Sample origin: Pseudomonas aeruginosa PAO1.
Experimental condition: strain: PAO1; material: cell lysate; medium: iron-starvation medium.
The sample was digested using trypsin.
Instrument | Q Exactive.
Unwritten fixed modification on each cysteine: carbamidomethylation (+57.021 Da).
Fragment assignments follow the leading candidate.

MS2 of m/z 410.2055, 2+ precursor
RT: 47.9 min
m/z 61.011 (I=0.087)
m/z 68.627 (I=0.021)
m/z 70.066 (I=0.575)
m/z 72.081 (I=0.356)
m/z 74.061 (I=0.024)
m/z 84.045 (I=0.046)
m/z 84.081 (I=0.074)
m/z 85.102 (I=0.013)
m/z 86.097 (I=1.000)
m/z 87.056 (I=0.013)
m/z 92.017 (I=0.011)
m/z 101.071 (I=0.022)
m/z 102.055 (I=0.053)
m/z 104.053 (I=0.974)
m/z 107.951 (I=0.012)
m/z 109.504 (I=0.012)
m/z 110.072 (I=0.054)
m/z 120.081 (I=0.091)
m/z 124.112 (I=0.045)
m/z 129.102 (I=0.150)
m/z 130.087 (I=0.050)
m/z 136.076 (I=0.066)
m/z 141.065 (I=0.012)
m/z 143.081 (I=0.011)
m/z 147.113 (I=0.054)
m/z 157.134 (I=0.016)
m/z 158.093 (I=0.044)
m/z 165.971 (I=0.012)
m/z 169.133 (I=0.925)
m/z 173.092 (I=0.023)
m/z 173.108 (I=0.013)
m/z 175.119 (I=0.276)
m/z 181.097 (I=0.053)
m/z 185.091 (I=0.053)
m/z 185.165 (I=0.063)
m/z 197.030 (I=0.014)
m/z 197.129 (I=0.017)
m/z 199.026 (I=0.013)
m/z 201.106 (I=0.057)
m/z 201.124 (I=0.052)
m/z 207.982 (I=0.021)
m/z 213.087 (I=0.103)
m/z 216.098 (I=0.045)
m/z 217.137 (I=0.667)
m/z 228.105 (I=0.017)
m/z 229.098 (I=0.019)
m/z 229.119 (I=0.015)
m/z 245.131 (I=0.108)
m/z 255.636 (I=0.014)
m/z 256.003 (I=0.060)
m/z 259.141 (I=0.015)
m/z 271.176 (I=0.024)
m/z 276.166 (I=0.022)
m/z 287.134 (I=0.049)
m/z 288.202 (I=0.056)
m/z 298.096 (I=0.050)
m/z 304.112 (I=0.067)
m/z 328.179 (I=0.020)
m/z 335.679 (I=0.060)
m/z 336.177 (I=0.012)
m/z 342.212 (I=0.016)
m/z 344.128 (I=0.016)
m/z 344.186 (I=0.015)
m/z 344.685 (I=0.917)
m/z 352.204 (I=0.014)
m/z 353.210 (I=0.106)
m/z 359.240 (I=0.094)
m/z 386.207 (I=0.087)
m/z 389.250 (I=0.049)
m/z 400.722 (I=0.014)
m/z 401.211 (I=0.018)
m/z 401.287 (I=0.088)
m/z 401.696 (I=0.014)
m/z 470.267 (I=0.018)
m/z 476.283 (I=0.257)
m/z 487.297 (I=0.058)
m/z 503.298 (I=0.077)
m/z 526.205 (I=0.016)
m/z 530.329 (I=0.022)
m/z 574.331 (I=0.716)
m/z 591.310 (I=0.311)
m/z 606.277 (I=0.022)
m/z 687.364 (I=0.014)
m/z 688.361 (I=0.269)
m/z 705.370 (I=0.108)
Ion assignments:
ion	m/z
y1+ +R	175.119
y2+ +T	276.166
y3+ +L	389.250
y4+ +S	476.283
y5+ +D	591.310
y6+ +P	688.361
y6++	344.685
b2+ +MP	229.098
b3+ +D	344.128
y1-NH3+	158.093
y2-NH3+	259.141
y6-H2O++	335.679
a2+	201.106
p-NH3++	401.696
int. PD-CO	185.091
int. SL	201.124
int. PD	213.087
imm P	70.066
imm T	74.061
imm L/I	86.097
imm M	104.053
Peptide matches:
1) MPDSLTR (99%)
Mods: none
Formula: C33H58N10O12S
Precursor mass error: +1.0 ppm
Intensity explained: 50%
Cleavages seen: 6 of 6
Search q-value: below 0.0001
Taxon: Pseudomonas aeruginosa
Observed mass: 818.396 Da
Residues whose order the peaks leave open: none
Looks chimeric with: LMSQALR (2+, m/z 409.73): b2+ 245.131, y2+ 288.202, y3+ 359.240, y4+ 487.297, y5+ 574.331, y6+ 705.370